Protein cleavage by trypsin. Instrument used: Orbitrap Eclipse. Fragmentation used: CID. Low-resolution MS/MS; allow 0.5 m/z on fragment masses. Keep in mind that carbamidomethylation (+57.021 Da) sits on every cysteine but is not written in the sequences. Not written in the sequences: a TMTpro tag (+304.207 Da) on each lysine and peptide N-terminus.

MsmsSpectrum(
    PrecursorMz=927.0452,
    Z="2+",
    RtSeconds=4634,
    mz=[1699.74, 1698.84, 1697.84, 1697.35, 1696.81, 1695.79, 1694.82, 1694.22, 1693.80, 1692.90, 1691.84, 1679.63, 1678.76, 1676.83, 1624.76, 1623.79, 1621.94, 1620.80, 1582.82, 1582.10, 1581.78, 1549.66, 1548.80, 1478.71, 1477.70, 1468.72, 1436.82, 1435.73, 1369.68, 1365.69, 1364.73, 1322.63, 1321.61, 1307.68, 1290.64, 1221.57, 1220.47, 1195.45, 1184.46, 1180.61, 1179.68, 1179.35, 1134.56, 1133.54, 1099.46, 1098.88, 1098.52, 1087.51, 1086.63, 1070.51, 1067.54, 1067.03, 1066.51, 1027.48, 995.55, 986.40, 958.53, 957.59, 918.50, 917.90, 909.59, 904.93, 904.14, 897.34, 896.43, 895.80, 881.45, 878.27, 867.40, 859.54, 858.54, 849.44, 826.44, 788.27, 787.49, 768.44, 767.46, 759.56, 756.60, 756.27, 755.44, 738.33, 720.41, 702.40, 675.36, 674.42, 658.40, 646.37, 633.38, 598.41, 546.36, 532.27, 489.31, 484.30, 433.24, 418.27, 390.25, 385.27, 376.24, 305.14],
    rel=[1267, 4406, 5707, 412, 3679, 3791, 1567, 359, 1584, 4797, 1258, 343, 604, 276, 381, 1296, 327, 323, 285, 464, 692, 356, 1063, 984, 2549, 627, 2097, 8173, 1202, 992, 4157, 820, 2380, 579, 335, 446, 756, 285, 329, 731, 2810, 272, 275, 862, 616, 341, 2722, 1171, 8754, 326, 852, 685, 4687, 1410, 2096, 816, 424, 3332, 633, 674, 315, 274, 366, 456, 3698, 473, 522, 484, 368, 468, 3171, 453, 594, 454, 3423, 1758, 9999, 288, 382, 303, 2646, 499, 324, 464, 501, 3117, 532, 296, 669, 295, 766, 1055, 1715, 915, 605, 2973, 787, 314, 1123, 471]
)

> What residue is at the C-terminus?
Arginine, i.e. R.

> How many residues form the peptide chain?
Residues: 15.

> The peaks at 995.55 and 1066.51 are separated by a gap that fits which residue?
A residue mass of 71.04, that of alanine (A), matches the observed gap of 70.96.

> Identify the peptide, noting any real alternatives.
  IAGQIAVEPGEVIPR 99%

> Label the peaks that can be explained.
767.46 = y7 | 1086.63 = b8 | 1435.73 = y14 | 1066.51 = y10 | 1364.73 = y13 | 896.43 = y8 | 787.49 = b5 | 957.59 = b7 | 858.54 = b6 | 674.42 = b4 | 418.27 = b1 | 1179.68 = y11 | 1436.82 = y14 isotope | 995.55 = y9 | 768.44 = y7 isotope | 489.31 = b2 | 1369.68 = b11 | 1087.51 = b8 isotope | 1365.69 = y13 isotope | 484.30 = y4 | 390.25 = a1 | 546.36 = b3 | 1180.61 = y11 isotope | 1581.78 = b13 | 1468.72 = b12 | 1307.68 = y12 | 675.36 = b4 isotope | 859.54 = b6 isotope | 897.34 = y8 isotope | 958.53 = b7 isotope | 1290.64 = y12-NH3 | 385.27 = y3 | 646.37 = a4 | 759.56 = a5

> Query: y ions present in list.
y3, y4, y7, y8, y9, y10, y11, y12, y13 and y14.

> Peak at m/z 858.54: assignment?
The peak at m/z 858.54 belongs to b6, i.e. the first 6 residues (IAGQIA), charge 1+.

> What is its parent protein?
3-oxoacyl-[acyl-carrier-protein] synthase 2 (KY5_2468, A0A291Q7I7), residues 52 to 66.

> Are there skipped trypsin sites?
No site was missed.